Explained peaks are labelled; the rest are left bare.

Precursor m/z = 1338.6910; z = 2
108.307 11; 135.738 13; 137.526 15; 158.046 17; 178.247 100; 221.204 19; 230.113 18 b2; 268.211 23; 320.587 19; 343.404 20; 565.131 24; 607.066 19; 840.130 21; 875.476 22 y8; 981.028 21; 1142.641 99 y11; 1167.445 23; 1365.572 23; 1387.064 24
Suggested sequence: TQTFDLVLLDEQMPGLSGLETLQK
Confidence in the match: 60%
Also possible: n/a

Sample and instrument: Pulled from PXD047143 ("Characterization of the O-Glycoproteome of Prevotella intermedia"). Sample origin: Prevotella intermedia ATCC 25611 = DSM 20706. Conditions of this sample: strain: ATCC 25611. The proteins had been digested by trypsin. Acquisition was done on Orbitrap Fusion Lumos.